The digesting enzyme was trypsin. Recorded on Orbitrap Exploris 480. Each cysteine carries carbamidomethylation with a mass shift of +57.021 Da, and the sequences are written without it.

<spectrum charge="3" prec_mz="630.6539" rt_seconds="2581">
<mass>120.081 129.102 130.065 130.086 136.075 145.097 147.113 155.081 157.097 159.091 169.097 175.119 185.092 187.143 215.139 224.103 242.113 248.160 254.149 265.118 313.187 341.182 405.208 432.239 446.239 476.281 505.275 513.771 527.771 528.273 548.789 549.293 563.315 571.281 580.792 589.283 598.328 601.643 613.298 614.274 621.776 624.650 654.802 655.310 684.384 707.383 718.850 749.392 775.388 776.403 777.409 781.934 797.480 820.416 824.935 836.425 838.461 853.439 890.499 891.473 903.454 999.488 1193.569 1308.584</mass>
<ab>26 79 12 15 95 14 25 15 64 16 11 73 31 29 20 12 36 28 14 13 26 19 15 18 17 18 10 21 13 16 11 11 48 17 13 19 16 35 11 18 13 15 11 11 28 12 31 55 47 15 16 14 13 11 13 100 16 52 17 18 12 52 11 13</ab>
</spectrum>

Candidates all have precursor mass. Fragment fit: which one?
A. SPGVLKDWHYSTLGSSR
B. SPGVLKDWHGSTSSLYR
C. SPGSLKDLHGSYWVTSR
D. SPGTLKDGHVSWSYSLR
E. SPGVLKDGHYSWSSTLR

Answer: E
The matched b and y ions number 11 for A, 11 for B, 5 for C, 5 for D and 20 for E.

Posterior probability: 99%
Marked peaks:
y1 +R	175.119
y4 +STL	476.281
y5 +S	563.315
y6 +W	749.392
y7 +S	836.425
y8 +Y	999.488
y10 +GH	1193.569
y11 +D	1308.584
y11²⁺	654.802
y12²⁺ +K	718.850
y13²⁺ +L	775.388
y14²⁺ +V	824.935
y15²⁺ +G	853.439
y16³⁺ +P	601.643
b2 +SP	185.092
b3 +G	242.113
b4 +V	341.182
b9	891.473
b9²⁺	446.239
b10²⁺ +Y	527.771
b11²⁺ +S	571.281
b3-H2O	224.103
a2	157.097
a4	313.187
parent-H2O³⁺	624.650
int(PG)	155.081
int(TL-CO)	187.143
int(TL)	215.139
int(PGV)	254.149
Imm-Y	136.075
Imm-W	159.091
b10²⁺+i	528.273